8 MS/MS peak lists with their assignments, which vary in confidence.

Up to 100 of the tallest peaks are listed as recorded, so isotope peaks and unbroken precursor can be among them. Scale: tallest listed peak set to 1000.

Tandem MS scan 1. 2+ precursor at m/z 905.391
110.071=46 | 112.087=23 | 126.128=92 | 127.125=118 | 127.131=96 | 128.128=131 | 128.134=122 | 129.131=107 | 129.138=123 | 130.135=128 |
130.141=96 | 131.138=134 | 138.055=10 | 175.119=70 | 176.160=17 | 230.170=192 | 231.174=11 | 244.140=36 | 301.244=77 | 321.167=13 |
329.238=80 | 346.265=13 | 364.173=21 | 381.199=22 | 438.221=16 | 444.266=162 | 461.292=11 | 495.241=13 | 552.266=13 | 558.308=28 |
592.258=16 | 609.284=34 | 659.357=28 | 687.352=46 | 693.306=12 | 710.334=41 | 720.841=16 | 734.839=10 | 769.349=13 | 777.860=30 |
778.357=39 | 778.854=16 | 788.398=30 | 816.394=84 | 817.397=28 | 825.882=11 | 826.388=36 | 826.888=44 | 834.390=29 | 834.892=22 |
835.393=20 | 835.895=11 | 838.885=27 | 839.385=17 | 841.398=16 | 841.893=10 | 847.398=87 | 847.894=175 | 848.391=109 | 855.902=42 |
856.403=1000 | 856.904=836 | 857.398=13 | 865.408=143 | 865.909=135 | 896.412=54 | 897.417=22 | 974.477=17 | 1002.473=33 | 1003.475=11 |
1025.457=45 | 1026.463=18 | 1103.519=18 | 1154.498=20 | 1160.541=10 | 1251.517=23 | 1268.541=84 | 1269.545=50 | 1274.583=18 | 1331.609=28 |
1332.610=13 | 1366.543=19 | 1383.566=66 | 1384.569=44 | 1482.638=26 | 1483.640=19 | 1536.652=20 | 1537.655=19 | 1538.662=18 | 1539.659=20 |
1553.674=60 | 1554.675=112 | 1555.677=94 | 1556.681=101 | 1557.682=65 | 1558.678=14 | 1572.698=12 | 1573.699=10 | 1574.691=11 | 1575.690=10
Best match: (tmt)-VDNEEWTGGGGHS(ph)R
Probability correct: 99%
Peak identities: 110.07 -> H immonium | 112.09 -> R-NH3 immonium | 126.13 -> reporter ion | 127.13 -> reporter ion | 127.13 -> reporter ion | 128.13 -> reporter ion | 128.13 -> reporter ion | 129.13 -> reporter ion | 129.14 -> reporter ion | 130.14 -> reporter ion | 130.14 -> reporter ion | 131.14 -> reporter ion | 175.12 -> y1 | 230.17 -> intact tag | 231.17 -> intact tag isotope | 244.14 -> y2-H3PO4 | 301.24 -> a1 | 329.24 -> b1 | 381.20 -> y3-H3PO4 | 438.22 -> y4-H3PO4 | 444.27 -> b2 | 495.24 -> y5-H3PO4 | 552.27 -> y6-H3PO4 | 558.31 -> b3 | 609.28 -> y7-H3PO4 | 659.36 -> a4 | 687.35 -> b4 | 710.33 -> y8-H3PO4 | 734.84 -> b12++ | 769.35 -> b13-H3PO4++ | 788.40 -> a5 | 816.39 -> b5 | 817.40 -> b5 isotope | 856.40 -> p-H3PO4++ | 856.90 -> p-H3PO4++ isotope | 896.41 -> y9-H3PO4 | 897.42 -> y9-H3PO4 isotope | 974.48 -> a6 | 1002.47 -> b6 | 1003.48 -> b6 isotope | 1025.46 -> y10-H3PO4 | 1026.46 -> y10-H3PO4 isotope | 1103.52 -> b7 | 1154.50 -> y11-H3PO4 | 1160.54 -> b8 | 1268.54 -> y12-H3PO4 | 1269.55 -> y12-H3PO4 isotope | 1274.58 -> b10 | 1331.61 -> b11 | 1332.61 -> b11 isotope | 1383.57 -> y13-H3PO4 | 1384.57 -> y13-H3PO4 isotope

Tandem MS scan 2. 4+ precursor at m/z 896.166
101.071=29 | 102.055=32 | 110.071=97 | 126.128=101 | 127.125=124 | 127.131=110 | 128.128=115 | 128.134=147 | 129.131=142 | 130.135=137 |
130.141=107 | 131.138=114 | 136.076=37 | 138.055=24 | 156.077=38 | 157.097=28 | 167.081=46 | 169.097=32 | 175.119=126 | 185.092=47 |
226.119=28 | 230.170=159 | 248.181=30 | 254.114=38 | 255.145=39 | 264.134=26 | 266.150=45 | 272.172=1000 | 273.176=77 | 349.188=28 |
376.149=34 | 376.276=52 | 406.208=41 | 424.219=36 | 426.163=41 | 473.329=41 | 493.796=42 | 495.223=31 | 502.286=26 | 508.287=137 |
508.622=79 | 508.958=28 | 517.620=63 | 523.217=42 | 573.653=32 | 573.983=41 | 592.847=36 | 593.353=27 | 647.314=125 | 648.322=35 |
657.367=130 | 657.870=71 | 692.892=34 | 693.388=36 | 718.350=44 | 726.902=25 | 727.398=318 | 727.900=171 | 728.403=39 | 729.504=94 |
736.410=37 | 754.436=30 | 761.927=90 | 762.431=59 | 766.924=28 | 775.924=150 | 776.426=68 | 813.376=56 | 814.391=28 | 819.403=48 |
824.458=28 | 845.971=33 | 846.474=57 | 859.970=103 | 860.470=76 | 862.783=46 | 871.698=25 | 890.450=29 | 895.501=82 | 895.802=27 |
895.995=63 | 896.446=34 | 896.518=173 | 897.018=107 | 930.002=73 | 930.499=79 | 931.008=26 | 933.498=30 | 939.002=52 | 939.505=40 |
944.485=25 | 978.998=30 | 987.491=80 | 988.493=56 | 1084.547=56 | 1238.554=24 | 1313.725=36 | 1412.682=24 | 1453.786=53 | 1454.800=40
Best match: (tmt)-AAK(tmt)PC(cam)PTEAS(ph)PPAASPSGDS(ph)PPATAPYDPR
Probability correct: 75%
Other candidates: (tmt)-AAK(tmt)PC(cam)PTEAS(ph)PPAAS(ph)PSGDSPPATAPYDPR - 10%; (tmt)-AAK(tmt)PC(cam)PTEAS(ph)PPAASPS(ph)GDSPPATAPYDPR - 10%
Peak identities under the best match: 102.06 -> E immonium | 126.13 -> reporter ion | 127.13 -> reporter ion | 127.13 -> reporter ion | 128.13 -> reporter ion | 128.13 -> reporter ion | 129.13 -> reporter ion | 130.14 -> reporter ion | 130.14 -> reporter ion | 131.14 -> reporter ion | 136.08 -> Y immonium | 157.10 -> internal SP-CO | 167.08 -> internal SP-H2O | 169.10 -> internal PA | 175.12 -> y1 | 185.09 -> internal SP | 230.17 -> intact tag | 255.15 -> y2-NH3 | 266.15 -> internal PPA | 272.17 -> y2 | 273.18 -> y2 isotope | 376.15 -> internal PYD | 424.22 -> internal PPAAS | 493.80 -> b5++ | 592.85 -> b7++ | 593.35 -> b7++ isotope | 647.31 -> y5 | 648.32 -> y5 isotope | 657.37 -> b8++ | 657.87 -> b8++ isotope | 692.89 -> b9++ | 693.39 -> b9++ isotope | 718.35 -> y6 | 727.40 -> b10-H3PO4++ | 727.90 -> b10-H3PO4++ isotope | 728.40 -> b10-H3PO4++ 2nd isotope | 729.50 -> b3 | 775.92 -> b11-H3PO4++ | 776.43 -> b11-H3PO4++ isotope | 819.40 -> y7 | 824.46 -> b12-H3PO4++ | 859.97 -> b13-H3PO4++ | 860.47 -> b13-H3PO4++ isotope | 890.45 -> y8 | 939.00 -> b15-H3PO4++ | 939.51 -> b15-H3PO4++ isotope | 944.49 -> b14++ | 979.00 -> b15-H2O++ | 987.49 -> y9 | 988.49 -> y9 isotope | 1084.55 -> y10 | 1313.73 -> b8 | 1453.79 -> b10-H3PO4 | 1454.80 -> b10-H3PO4 isotope

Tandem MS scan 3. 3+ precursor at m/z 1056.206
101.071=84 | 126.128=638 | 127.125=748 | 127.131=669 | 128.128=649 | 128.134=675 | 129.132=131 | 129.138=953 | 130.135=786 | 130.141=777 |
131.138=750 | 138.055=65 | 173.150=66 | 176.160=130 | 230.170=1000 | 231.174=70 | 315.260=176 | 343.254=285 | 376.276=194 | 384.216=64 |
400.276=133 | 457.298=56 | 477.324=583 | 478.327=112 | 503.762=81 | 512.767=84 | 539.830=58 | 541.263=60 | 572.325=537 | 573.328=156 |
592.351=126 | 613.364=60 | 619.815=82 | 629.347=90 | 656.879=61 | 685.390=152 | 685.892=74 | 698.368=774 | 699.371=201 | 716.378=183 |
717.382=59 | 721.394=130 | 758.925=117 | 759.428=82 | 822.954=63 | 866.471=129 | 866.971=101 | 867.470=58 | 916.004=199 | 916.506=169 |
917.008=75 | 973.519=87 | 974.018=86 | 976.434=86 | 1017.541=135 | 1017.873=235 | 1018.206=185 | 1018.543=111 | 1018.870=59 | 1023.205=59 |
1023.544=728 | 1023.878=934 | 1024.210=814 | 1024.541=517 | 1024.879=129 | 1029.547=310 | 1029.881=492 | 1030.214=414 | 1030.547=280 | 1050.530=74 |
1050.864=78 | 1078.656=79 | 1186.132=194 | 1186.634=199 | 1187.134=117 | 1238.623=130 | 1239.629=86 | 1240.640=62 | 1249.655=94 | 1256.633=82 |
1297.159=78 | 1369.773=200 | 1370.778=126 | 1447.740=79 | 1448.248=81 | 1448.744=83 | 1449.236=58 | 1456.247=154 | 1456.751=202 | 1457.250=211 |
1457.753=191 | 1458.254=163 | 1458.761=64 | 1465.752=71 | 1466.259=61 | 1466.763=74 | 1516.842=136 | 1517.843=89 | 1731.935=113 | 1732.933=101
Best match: (tmt)-LGGDGS(ph)PTQVDVSQFGSFK(tmt)EDTK(tmt)
Probability correct: 90%
Other candidates: (tmt)-LGGDGSPT(ph)QVDVSQFGSFK(tmt)EDTK(tmt) - 10%
Peak identities under the best match: 101.07 -> Q immonium | 126.13 -> reporter ion | 127.13 -> reporter ion | 127.13 -> reporter ion | 128.13 -> reporter ion | 128.13 -> reporter ion | 129.13 -> reporter ion | 129.14 -> reporter ion | 130.14 -> reporter ion | 130.14 -> reporter ion | 131.14 -> reporter ion | 230.17 -> intact tag | 231.17 -> intact tag isotope | 315.26 -> a1 | 343.25 -> b1 | 376.28 -> y1 | 400.28 -> b2 | 457.30 -> b3 | 477.32 -> y2 | 478.33 -> y2 isotope | 539.83 -> y5++ | 541.26 -> internal PTQVD | 572.33 -> b4 | 573.33 -> b4 isotope | 592.35 -> y3 | 613.36 -> y6++ | 629.35 -> b5 | 656.88 -> y7++ | 685.39 -> y8++ | 685.89 -> y8++ isotope | 698.37 -> b6-H3PO4 | 699.37 -> b6-H3PO4 isotope | 721.39 -> y4 | 758.93 -> y9++ | 759.43 -> y9++ isotope | 822.95 -> y10++ | 866.47 -> y11++ | 866.97 -> y11++ isotope | 867.47 -> y11++ 2nd isotope | 916.00 -> y12++ | 916.51 -> y12++ isotope | 917.01 -> y12++ 2nd isotope | 973.52 -> y13++ | 974.02 -> y13++ isotope | 976.43 -> b8-H2O | 1023.54 -> p-H3PO4+++ | 1023.88 -> p-H3PO4+++ isotope | 1024.21 -> p-H3PO4+++ 2nd isotope | 1024.54 -> p-H3PO4+++ 3rd isotope | 1078.66 -> y5 | 1186.13 -> y17++ | 1186.63 -> y17++ isotope | 1187.13 -> y17++ 2nd isotope | 1238.62 -> b11-H3PO4 | 1239.63 -> b11-H3PO4 isotope | 1240.64 -> b11-H3PO4 2nd isotope | 1369.77 -> y8 | 1370.78 -> y8 isotope | 1516.84 -> y9 | 1517.84 -> y9 isotope | 1731.94 -> y11 | 1732.93 -> y11 isotope

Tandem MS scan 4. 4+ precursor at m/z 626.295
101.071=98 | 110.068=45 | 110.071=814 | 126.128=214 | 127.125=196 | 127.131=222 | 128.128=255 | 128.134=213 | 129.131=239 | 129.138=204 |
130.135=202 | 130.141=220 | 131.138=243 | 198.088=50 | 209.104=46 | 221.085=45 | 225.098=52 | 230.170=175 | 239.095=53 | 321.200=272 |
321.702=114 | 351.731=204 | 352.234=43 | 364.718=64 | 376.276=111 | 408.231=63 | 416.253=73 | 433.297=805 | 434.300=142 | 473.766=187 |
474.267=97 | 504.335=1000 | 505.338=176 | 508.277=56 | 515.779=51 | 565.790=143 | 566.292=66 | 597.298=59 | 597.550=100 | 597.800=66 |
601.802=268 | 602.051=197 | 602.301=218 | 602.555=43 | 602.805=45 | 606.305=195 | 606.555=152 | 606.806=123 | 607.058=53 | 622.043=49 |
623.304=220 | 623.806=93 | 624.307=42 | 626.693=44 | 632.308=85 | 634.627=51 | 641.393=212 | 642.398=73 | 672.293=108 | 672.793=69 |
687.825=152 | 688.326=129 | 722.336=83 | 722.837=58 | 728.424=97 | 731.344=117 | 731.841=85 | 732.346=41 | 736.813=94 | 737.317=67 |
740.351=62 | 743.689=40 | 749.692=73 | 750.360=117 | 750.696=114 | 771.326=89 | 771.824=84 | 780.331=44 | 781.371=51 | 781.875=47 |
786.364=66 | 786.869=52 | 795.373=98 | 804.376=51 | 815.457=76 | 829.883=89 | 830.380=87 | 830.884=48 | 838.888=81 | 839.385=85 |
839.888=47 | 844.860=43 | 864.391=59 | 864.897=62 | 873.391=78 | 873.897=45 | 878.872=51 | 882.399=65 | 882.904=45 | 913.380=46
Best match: (tmt)-K(tmt)DEDS(ph)DDESQSSHAGK(tmt)
Probability correct: 99%
Peak identities: 101.07 -> Q immonium | 110.07 -> H immonium | 126.13 -> reporter ion | 127.13 -> reporter ion | 127.13 -> reporter ion | 128.13 -> reporter ion | 128.13 -> reporter ion | 129.13 -> reporter ion | 129.14 -> reporter ion | 130.14 -> reporter ion | 130.14 -> reporter ion | 131.14 -> reporter ion | 209.10 -> internal HA | 225.10 -> internal SH | 230.17 -> intact tag | 321.20 -> y4++ | 321.70 -> y4++ isotope | 351.73 -> b2++ | 352.23 -> b2++ isotope | 364.72 -> y5++ | 376.28 -> y1 | 408.23 -> y6++ | 416.25 -> b3++ | 433.30 -> y2 | 434.30 -> y2 isotope | 473.77 -> b4++ | 474.27 -> b4++ isotope | 504.34 -> y3 | 505.34 -> y3 isotope | 508.28 -> b5-H3PO4++ | 515.78 -> y8++ | 565.79 -> b6-H3PO4++ | 566.29 -> b6-H3PO4++ isotope | 601.80 -> p-H3PO4++++ | 602.05 -> p-H3PO4++++ isotope | 602.30 -> p-H3PO4++++ 2nd isotope | 602.56 -> p-H3PO4++++ 3rd isotope | 622.04 -> p-NH3++++ | 623.30 -> b7-H3PO4++ | 623.81 -> b7-H3PO4++ isotope | 624.31 -> b7-H3PO4++ 2nd isotope | 641.39 -> y4 | 642.40 -> y4 isotope | 672.29 -> b7++ | 672.79 -> b7++ isotope | 687.83 -> b8-H3PO4++ | 688.33 -> b8-H3PO4++ isotope | 728.42 -> y5 | 731.34 -> b9-H3PO4++ | 731.84 -> b9-H3PO4++ isotope | 732.35 -> b9-H3PO4++ 2nd isotope | 736.81 -> b8++ | 737.32 -> b8++ isotope | 771.33 -> b9-H2O++ | 771.82 -> b9-H2O++ isotope | 780.33 -> b9++ | 795.37 -> b10-H3PO4++ | 815.46 -> y6 | 838.89 -> b11-H3PO4++ | 839.39 -> b11-H3PO4++ isotope | 839.89 -> b11-H3PO4++ 2nd isotope | 878.87 -> b11-H2O++ | 882.40 -> b12-H3PO4++ | 882.90 -> b12-H3PO4++ isotope

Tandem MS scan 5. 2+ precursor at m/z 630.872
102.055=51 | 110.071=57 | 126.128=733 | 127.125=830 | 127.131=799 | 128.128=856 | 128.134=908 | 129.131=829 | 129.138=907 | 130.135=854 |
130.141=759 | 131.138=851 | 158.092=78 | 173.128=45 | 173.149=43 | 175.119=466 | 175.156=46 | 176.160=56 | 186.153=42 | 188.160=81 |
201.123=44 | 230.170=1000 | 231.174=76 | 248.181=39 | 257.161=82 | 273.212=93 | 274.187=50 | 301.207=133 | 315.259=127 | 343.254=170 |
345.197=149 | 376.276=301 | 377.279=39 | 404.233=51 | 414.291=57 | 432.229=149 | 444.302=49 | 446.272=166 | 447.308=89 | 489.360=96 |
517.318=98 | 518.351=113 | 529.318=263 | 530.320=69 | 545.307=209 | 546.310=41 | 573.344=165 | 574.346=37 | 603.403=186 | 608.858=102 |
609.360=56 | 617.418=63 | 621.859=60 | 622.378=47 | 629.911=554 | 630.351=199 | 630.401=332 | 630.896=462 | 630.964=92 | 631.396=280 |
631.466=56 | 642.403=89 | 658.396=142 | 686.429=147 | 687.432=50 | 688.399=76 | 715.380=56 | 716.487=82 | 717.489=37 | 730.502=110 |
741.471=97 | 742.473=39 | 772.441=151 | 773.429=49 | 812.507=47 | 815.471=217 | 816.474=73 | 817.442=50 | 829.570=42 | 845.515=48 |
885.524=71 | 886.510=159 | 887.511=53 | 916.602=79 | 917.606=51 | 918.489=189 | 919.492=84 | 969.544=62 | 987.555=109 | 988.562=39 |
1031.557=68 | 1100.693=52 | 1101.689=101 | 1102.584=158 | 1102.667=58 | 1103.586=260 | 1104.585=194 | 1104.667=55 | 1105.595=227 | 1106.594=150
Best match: (tmt)-LTELEATVR
Probability correct: 99%
Peak identities: 102.06 -> E immonium | 126.13 -> reporter ion | 127.13 -> reporter ion | 127.13 -> reporter ion | 128.13 -> reporter ion | 128.13 -> reporter ion | 129.13 -> reporter ion | 129.14 -> reporter ion | 130.14 -> reporter ion | 130.14 -> reporter ion | 131.14 -> reporter ion | 158.09 -> y1-NH3 | 175.12 -> y1 | 230.17 -> intact tag | 231.17 -> intact tag isotope | 257.16 -> y2-NH3 | 274.19 -> y2 | 315.26 -> a1 | 343.25 -> b1 | 444.30 -> b2 | 446.27 -> y4 | 573.34 -> b3 | 574.35 -> b3 isotope | 686.43 -> b4 | 687.43 -> b4 isotope | 688.40 -> y6 | 815.47 -> b5 | 816.47 -> b5 isotope | 817.44 -> y7 | 886.51 -> b6 | 887.51 -> b6 isotope | 918.49 -> y8 | 919.49 -> y8 isotope | 969.54 -> b7-H2O | 987.56 -> b7 | 988.56 -> b7 isotope

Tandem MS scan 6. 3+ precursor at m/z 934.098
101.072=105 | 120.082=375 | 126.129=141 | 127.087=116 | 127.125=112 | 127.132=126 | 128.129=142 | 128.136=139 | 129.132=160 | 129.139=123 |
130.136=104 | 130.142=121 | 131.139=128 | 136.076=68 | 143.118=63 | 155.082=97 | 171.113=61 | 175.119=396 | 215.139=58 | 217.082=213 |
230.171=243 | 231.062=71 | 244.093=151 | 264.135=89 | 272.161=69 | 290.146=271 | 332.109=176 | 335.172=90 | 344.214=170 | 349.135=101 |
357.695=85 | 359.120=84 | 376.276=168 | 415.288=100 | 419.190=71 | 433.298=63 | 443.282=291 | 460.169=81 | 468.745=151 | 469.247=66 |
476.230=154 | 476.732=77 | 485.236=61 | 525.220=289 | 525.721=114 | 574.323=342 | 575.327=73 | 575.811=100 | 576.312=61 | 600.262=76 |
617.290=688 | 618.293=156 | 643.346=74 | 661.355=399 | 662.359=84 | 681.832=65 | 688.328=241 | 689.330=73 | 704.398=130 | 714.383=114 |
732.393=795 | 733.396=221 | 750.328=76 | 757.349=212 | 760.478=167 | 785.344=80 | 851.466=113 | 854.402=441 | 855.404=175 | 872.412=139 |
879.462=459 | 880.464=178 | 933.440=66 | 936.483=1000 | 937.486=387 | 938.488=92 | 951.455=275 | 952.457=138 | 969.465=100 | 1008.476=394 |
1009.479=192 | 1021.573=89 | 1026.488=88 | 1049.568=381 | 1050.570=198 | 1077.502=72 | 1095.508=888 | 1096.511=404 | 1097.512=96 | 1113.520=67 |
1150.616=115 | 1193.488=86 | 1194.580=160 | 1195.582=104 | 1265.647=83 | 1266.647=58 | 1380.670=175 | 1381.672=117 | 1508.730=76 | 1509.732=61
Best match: (tmt)-NVMSAFGLTDDQVSGPPS(ph)APTEDR
Probability correct: 95%
Peak identities: 101.07 -> Q immonium | 120.08 -> F immonium | 126.13 -> reporter ion | 127.09 -> internal GP-CO | 127.13 -> reporter ion | 127.13 -> reporter ion | 128.13 -> reporter ion | 128.14 -> reporter ion | 129.13 -> reporter ion | 129.14 -> reporter ion | 130.14 -> reporter ion | 130.14 -> reporter ion | 131.14 -> reporter ion | 143.12 -> internal GL-CO | 155.08 -> internal GP | 171.11 -> internal GL | 175.12 -> y1 | 215.14 -> internal LT | 217.08 -> internal TD | 230.17 -> intact tag | 231.06 -> internal DD | 244.09 -> internal DQ | 272.16 -> internal GLT | 290.15 -> y2 | 332.11 -> internal TDD | 344.21 -> b1 | 359.12 -> internal DDQ | 415.29 -> a2 | 419.19 -> y3 | 443.28 -> b2 | 460.17 -> internal TDDQ | 476.23 -> y9-H3PO4++ | 476.73 -> y9-H3PO4++ isotope | 525.22 -> y9++ | 525.72 -> y9++ isotope | 574.32 -> b3 | 575.33 -> b3 isotope | 600.26 -> y5-NH3 | 617.29 -> y5 | 618.29 -> y5 isotope | 643.35 -> b4-H2O | 661.36 -> b4 | 662.36 -> b4 isotope | 688.33 -> y6 | 689.33 -> y6 isotope | 704.40 -> a5 | 714.38 -> b5-H2O | 732.39 -> b5 | 733.40 -> b5 isotope | 757.35 -> y7-H3PO4 | 851.47 -> a6 | 854.40 -> y8-H3PO4 | 855.40 -> y8-H3PO4 isotope | 879.46 -> b6 | 880.46 -> b6 isotope | 936.48 -> b7 | 937.49 -> b7 isotope | 938.49 -> b7 2nd isotope | 951.46 -> y9-H3PO4 | 952.46 -> y9-H3PO4 isotope | 1008.48 -> y10-H3PO4 | 1009.48 -> y10-H3PO4 isotope | 1021.57 -> a8 | 1049.57 -> b8 | 1050.57 -> b8 isotope | 1095.51 -> y11-H3PO4 | 1096.51 -> y11-H3PO4 isotope | 1097.51 -> y11-H3PO4 2nd isotope | 1150.62 -> b9 | 1193.49 -> y11 | 1194.58 -> y12-H3PO4 | 1195.58 -> y12-H3PO4 isotope | 1265.65 -> b10 | 1266.65 -> b10 isotope | 1380.67 -> b11 | 1381.67 -> b11 isotope | 1508.73 -> b12 | 1509.73 -> b12 isotope

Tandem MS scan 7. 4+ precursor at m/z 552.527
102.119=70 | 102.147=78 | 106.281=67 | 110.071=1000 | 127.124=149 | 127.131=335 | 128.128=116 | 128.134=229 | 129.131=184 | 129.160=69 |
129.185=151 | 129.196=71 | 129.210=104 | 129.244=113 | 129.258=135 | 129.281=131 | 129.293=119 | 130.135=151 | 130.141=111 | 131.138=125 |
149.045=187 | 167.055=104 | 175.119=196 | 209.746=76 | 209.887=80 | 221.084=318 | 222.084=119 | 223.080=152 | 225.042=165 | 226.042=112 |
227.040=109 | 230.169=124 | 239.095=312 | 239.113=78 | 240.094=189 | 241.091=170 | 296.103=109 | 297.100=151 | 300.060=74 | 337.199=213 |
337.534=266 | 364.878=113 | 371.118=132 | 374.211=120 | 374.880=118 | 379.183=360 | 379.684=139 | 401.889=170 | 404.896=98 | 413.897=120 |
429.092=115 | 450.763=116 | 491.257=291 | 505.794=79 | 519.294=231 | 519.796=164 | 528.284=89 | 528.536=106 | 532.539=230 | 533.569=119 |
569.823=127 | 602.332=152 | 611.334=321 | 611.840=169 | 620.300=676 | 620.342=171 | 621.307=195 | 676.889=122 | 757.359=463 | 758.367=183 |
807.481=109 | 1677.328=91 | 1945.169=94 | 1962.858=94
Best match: (tmt)-K(tmt)EDS(ph)HTTLHETTNR
Probability correct: 98%
Peak identities: 110.07 -> H immonium | 127.12 -> reporter ion | 127.13 -> reporter ion | 128.13 -> reporter ion | 128.13 -> reporter ion | 129.13 -> reporter ion | 130.14 -> reporter ion | 130.14 -> reporter ion | 131.14 -> reporter ion | 175.12 -> y1 | 230.17 -> intact tag | 379.18 -> y6++ | 379.68 -> y6++ isotope | 450.76 -> b4-H3PO4++ | 491.26 -> y4 | 519.29 -> b5-H3PO4++ | 519.80 -> b5-H3PO4++ isotope | 620.30 -> y5 | 620.34 -> b7-H3PO4++ | 621.31 -> y5 isotope | 757.36 -> y6 | 758.37 -> y6 isotope

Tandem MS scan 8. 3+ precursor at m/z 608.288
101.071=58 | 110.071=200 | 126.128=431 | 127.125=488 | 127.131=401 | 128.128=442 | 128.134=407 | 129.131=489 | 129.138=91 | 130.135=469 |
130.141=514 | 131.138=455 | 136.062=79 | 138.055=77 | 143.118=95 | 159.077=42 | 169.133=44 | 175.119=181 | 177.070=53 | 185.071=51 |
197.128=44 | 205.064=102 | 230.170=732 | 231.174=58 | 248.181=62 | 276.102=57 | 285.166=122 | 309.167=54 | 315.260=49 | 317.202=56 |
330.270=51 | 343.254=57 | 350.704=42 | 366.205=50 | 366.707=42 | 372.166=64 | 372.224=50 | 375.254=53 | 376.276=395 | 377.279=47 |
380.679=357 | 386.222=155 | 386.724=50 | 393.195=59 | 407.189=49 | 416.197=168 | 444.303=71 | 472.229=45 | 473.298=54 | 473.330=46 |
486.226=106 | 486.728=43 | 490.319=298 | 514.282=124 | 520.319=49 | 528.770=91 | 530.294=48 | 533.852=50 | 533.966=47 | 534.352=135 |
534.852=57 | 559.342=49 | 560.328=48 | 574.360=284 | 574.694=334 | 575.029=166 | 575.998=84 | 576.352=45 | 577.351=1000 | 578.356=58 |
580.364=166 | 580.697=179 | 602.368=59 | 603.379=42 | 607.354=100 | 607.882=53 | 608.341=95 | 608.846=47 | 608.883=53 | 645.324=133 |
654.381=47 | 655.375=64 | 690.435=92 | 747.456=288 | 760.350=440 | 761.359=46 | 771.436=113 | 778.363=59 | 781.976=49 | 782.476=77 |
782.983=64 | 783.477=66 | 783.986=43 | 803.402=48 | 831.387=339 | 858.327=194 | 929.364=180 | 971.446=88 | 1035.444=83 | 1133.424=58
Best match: (tmt)-SQS(ph)MDAM(ox)GLSNK(tmt)
Probability correct: 95%
Peak identities: 101.07 -> Q immonium | 126.13 -> reporter ion | 127.13 -> reporter ion | 127.13 -> reporter ion | 128.13 -> reporter ion | 128.13 -> reporter ion | 129.13 -> reporter ion | 129.14 -> reporter ion | 130.14 -> reporter ion | 130.14 -> reporter ion | 131.14 -> reporter ion | 230.17 -> intact tag | 231.17 -> intact tag isotope | 276.10 -> internal AM(ox)G | 317.20 -> b1 | 376.28 -> y1 | 377.28 -> y1 isotope | 490.32 -> y2 | 514.28 -> b3-H3PO4 | 559.34 -> y3-H2O | 560.33 -> y3-NH3 | 577.35 -> y3 | 578.36 -> y3 isotope | 645.32 -> b4-H3PO4 | 690.44 -> y4 | 747.46 -> y5 | 760.35 -> b5-H3PO4 | 761.36 -> b5-H3PO4 isotope | 831.39 -> b6-H3PO4 | 858.33 -> b5 | 929.36 -> b6 | 1035.44 -> b8-H3PO4 | 1133.42 -> b8

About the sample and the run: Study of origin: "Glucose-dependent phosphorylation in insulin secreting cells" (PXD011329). Sample from Rattus norvegicus. RIPA lysis, TCEP reduction, iodoacetamide alkylation, methanol/chloroform precipitation, trypsin/LysC digestion, TMT10plex labelling and pooling, TiO2 phosphopeptide enrichment; nano RP-LC MS/MS on an LTQ Orbitrap Elite with C18 PepMap columns. Protein cleavage by trypsin. Spectrometer: LTQ Orbitrap Elite.